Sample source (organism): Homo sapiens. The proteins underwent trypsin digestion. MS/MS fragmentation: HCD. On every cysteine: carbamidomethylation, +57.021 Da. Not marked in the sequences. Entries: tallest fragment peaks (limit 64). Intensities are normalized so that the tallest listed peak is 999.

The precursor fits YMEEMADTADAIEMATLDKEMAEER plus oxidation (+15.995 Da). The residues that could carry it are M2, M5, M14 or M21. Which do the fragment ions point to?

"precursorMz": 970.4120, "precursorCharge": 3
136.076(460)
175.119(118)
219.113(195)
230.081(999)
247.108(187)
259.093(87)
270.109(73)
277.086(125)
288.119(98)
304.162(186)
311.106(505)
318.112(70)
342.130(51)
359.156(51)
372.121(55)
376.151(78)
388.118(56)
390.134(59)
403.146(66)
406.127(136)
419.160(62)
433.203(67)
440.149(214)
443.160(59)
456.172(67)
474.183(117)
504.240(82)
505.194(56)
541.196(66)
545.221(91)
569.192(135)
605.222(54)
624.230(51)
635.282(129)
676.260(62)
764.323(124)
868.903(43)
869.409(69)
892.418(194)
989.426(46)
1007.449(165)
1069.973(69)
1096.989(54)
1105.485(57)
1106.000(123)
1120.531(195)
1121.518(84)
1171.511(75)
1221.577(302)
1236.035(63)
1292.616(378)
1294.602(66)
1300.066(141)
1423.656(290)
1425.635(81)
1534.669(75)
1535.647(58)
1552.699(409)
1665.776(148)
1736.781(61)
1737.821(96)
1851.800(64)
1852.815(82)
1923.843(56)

The modification is placed on M2, which gives YM[Oxidation]EEMADTADAIEMATLDKEMAEER. Evidence: b(2) at 311.106, b(3) at 440.149 and y(23)^2 at 1300.066. Fits M2. Does not fit M5. Evidence: b(2) at 311.106, y(12) at 1423.656 and y(13) at 1552.699. Fits M2. Does not fit M14. b(2) at 311.106, y(11) at 1292.616 and y(13) at 1552.699 can be explained by M2 but not by M21.

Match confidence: 0.99
Peak labels:
136.076	Imm-Y
175.119	y(1)
247.108	b(2)-CH4SO
259.093	int. EE
270.109	int. ADT-H2O
277.086	int. M[Oxidation]E
288.119	int. ADT
304.162	y(2)
311.106	b(2)
318.112	int. MAD
359.156	int. ADTA
372.121	int. EEM-H2O
376.151	b(3)-CH4SO
388.118	int. M[Oxidation]EE-H2O
390.134	int. EEM
403.146	int. DTAD
406.127	int. M[Oxidation]EE
419.160	int. MADT
433.203	y(3)
440.149	b(3)
504.240	y(4)
505.194	b(4)-CH4SO
541.196	a(4)
569.192	b(4)
635.282	y(5)
764.323	y(6)
892.418	y(7)
1007.449	y(8)
1069.973	y(19)^2
1096.989	y(20)-NH3^2
1120.531	y(9)
1221.577	y(10)
1292.616	y(11)
1300.066	y(23)^2
1423.656	y(12)
1552.699	y(13)
1665.776	y(14)